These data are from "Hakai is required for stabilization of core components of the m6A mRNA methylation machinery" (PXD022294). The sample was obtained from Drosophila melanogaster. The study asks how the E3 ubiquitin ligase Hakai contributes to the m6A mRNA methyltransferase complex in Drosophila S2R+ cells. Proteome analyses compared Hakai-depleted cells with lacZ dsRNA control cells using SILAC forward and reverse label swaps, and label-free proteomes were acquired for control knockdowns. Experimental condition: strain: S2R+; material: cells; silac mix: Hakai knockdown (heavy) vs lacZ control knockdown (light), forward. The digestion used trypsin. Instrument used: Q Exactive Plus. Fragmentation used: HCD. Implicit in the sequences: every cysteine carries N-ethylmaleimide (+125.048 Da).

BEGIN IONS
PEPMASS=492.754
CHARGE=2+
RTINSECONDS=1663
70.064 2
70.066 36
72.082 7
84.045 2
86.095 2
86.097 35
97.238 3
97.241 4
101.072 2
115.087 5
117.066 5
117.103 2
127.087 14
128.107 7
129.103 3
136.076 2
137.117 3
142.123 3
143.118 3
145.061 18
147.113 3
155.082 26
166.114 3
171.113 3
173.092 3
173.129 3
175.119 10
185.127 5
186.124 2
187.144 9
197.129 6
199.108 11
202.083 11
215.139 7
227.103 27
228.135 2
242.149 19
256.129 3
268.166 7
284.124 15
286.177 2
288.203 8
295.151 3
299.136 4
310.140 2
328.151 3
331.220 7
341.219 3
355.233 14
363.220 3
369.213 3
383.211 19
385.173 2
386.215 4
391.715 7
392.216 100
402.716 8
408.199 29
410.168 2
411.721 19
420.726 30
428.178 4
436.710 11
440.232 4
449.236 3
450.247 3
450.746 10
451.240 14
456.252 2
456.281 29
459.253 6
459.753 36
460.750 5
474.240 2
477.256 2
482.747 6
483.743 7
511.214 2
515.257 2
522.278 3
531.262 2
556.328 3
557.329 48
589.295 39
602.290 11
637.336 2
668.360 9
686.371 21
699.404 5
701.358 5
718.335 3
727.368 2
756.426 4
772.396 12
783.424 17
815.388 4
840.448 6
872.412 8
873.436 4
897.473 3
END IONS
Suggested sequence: SGGPETTLGR(+10) (99%)
Elemental formula: C33[13C]6H67N9[15N]4O16 | Explained intensity: 62% | Backbone bonds with an ion: 9 of 9 | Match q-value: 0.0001 | From protein: Glucosidase 2 subunit beta (GCS2beta, Q9VJD1) | Organism: Drosophila melanogaster | Precursor neutral mass: 983.493 Da
Peak annotations: 185.127: y1 | 242.149: y2 | 355.233: y3 | 456.281: y4 | 557.329: y5 | 686.371: y6 | 783.424: y7 | 392.216: y7++ | 840.448: y8 | 420.726: y8++ | 897.473: y9 | 449.236: y9++ | 145.061: b2 | 202.083: b3 | 299.136: b4 | 428.178: b5 | 668.360: y6-H2O | 383.211: y7-H2O++ | 411.721: y8-H2O++ | 440.232: y9-H2O++ | 410.168: b5-H2O | 511.214: b6-H2O | 117.066: a2 | 483.743: prec-H2O++ | 127.087: internal-GP-CO | 143.118: internal-LG-CO | 155.082: internal-GP | 171.113: internal-LG | 187.144: internal-TL-CO | 197.129: internal-TL-H2O | 199.108: internal-PE-CO | 215.139: internal-TL | 227.103: internal-PE | 284.124: internal-GPE | 310.140: internal-PET-H2O | 328.151: internal-PET | 385.173: internal-GPET | 70.066: imm P | 84.045: imm E-H2O | 86.097: imm L/I